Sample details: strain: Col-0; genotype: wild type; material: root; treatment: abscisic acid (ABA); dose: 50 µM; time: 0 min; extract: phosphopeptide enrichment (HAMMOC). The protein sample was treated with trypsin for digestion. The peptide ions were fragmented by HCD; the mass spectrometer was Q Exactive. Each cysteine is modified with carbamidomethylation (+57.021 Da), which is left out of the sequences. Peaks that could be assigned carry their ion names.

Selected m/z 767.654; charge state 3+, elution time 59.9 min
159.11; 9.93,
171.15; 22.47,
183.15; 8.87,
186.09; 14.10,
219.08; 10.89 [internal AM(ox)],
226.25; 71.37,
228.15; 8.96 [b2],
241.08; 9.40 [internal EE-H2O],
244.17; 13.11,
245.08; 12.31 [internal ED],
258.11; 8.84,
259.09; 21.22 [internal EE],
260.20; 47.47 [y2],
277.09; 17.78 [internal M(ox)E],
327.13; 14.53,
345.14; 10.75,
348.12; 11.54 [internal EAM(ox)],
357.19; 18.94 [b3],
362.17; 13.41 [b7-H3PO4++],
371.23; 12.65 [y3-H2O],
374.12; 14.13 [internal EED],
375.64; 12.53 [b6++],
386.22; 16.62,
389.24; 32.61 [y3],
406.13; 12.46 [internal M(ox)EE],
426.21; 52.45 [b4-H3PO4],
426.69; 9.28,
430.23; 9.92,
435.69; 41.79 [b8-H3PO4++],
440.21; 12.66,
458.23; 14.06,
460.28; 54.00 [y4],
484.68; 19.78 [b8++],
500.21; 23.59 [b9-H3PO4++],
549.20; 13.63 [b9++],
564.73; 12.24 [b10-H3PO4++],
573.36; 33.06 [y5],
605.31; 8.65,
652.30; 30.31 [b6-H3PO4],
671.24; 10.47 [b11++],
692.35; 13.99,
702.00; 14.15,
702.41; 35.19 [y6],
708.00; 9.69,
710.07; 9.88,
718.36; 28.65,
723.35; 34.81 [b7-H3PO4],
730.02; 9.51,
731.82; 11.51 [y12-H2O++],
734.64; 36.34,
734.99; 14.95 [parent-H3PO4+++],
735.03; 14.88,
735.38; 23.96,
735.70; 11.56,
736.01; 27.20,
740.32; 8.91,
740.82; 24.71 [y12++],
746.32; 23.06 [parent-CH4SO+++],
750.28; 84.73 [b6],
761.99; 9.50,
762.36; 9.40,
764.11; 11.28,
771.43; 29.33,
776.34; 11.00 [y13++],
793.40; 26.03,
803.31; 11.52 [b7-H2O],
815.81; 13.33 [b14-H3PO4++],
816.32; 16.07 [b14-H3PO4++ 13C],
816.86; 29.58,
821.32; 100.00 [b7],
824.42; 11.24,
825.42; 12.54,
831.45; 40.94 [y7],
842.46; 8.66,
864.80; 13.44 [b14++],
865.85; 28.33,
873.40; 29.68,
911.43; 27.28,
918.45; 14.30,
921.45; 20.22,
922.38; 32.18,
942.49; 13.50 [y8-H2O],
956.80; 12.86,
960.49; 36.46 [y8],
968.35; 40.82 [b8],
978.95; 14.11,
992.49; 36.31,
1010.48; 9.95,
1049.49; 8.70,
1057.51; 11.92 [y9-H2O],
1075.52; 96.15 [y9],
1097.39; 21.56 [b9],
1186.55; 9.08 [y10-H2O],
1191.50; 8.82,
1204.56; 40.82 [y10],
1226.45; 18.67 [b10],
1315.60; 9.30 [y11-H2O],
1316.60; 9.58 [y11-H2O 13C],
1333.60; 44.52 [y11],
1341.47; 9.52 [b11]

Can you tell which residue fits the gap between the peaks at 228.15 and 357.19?
A gap of 129.04 fits glutamate (E), residue mass 129.04.

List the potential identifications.
RAES(ph)PEAM(ox)EEDEEEIAEIK (0.99)